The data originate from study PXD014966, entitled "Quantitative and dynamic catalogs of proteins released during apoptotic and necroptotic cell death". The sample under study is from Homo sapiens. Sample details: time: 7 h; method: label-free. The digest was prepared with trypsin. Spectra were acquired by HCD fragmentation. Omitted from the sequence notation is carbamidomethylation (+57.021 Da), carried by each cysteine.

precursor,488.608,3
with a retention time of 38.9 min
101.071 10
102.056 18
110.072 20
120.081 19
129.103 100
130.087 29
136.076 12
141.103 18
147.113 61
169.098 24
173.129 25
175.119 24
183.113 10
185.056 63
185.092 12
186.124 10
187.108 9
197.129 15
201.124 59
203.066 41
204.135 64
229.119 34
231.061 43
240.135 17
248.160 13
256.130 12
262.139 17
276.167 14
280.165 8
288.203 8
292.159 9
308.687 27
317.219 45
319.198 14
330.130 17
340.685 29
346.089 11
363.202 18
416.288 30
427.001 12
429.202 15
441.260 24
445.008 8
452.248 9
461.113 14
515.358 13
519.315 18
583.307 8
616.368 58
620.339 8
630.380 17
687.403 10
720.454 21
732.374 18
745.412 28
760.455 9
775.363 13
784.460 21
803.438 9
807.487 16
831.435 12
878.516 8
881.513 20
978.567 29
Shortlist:
  VEEKPPPAPSIATK, 99%
PTMs: none
Elemental formula: C66H110N16O21
Explained intensity: 43%
Bonds covered: 10 of 13
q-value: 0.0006
Organism: Homo sapiens
Interpreted peaks:
147.113	y1
248.160	y2
319.198	y3
519.315	y5
616.368	y6
308.687	y6^2
687.403	y7
784.460	y8
881.513	y9
441.260	y9^2
978.567	y10
229.119	b2
583.307	b5
292.159	b5^2
340.685	b6^2
129.103	y1-H2O
130.087	y1-NH3
201.124	a2
256.130	int. APS
363.202	int. PPPA
452.248	int. EKPP
102.056	imm(E)